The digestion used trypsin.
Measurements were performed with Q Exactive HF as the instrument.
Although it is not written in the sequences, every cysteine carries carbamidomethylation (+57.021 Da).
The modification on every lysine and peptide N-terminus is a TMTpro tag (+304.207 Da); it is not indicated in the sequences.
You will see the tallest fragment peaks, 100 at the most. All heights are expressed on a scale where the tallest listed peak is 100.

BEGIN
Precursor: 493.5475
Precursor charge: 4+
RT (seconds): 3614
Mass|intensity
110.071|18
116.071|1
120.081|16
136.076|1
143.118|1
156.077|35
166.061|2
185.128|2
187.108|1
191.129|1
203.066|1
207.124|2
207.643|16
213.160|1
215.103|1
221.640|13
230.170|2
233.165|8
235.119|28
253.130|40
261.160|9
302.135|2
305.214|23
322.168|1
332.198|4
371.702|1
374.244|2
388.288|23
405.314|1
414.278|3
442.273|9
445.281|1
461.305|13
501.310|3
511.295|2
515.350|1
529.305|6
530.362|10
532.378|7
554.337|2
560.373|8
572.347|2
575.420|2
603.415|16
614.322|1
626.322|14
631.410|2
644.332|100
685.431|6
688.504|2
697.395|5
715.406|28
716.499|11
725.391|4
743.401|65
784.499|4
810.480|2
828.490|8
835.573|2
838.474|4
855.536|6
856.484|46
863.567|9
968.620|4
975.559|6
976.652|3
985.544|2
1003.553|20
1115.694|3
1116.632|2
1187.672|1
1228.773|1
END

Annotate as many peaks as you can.
y1 = 156.077, y2 = 253.130, y3 = 685.431, y4 = 784.499, y5 = 855.536, y6 = 968.620, y7 = 1115.694, y8 = 1228.773, b1 = 442.273, b1^2 = 221.640, b2 = 529.305, b3 = 644.332, b4 = 743.401, b5 = 856.484, b6 = 1003.553, b7 = 1116.632, b8 = 1187.672, y2-H2O = 235.119, b2-H2O = 511.295, b3-H2O = 626.322, b4-H2O = 725.391, b5-H2O = 838.474, b6-H2O = 985.544, a1 = 414.278, a2 = 501.310, a4 = 715.406, a5 = 828.490, a6 = 975.559, int. LA = 185.128, int. DV-CO = 187.108, int. SD = 203.066, int. VL = 213.160, int. DV = 215.103, int. LF-CO = 233.165, int. LF = 261.160, int. SDV = 302.135, int. FLA = 332.198, int. LFL = 374.244, int. LFLA = 445.281, int. KP = 530.362, int. VK = 532.378, int. AVK = 603.415, int. LAVK = 716.499, H immonium = 110.071, F immonium = 120.081, cleaved tag = 305.214

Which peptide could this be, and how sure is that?
HSDVLFLAVKPH
Estimated confidence: 0.99
Alternative assignments: n/a